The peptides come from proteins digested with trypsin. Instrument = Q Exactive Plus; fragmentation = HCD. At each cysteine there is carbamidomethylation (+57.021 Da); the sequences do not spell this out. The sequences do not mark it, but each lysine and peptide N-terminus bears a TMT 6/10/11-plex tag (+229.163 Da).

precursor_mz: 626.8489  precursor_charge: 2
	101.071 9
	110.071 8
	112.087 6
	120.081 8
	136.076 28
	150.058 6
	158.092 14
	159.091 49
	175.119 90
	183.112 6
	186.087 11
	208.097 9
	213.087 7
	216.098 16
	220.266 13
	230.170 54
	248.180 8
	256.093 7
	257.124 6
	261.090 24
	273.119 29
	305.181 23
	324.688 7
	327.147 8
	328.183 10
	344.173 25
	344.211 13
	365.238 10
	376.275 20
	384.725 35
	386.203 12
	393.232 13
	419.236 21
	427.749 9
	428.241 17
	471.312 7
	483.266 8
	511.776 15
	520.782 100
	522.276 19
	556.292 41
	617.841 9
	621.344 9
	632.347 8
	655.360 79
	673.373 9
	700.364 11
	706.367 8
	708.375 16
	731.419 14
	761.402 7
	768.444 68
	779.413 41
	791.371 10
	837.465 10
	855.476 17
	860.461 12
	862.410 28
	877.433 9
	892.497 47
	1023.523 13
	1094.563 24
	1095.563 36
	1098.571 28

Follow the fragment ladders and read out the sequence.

Precursor m/z 626.8489 at 2+ works out to 1251.683 Da neutral mass.

Stepping through the y ions from the C-terminus, beginning from water plus a proton (19.018):
y1 175.119: +156.101 = R
y? 632.347: +457.228 = a gap (residues unknown)
y? 731.419: +99.072 = V
y? 860.461: +129.042 = E
Intact peptide (MH+) less the final y ion: 392.23 = Y with the terminal +229.16

b-ion ladder, read starting at the N-terminus, from a single proton (1.007):
b1 393.232: +392.225 = Y with the terminal +229.16
b2 522.276: +129.044 = E
b3 621.344: +99.068 = V
b4 708.375: +87.031 = S
b5 779.413: +71.038 = A
b6 892.497: +113.084 = L/I
MH+ minus water minus the last b ion: 342.18 = perhaps R + W (order unknown)

Given the precursor mass, the b ion at 892.497 and the y ion at 175.119 break bonds that are 186.08 apart: W

Assigned peptide YEVSALWR, theoretical mass 1251.681 Da. These steps cannot tell L from I.

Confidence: 0.99
Ions assigned: 175.119 [y1] | 632.347 [y5] | 731.419 [y6] | 860.461 [y7] | 393.232 [b1] | 522.276 [b2] | 621.344 [b3] | 708.375 [b4] | 779.413 [b5] | 892.497 [b6] | 158.092 [y1-NH3] | 344.173 [y2-NH3] | 761.402 [b5-H2O] | 365.238 [a1] | 617.841 [prec-H2O^2] | 112.087 [immonium R-NH3] | 136.076 [immonium Y] | 159.091 [immonium W] | 230.170 [cleaved tag]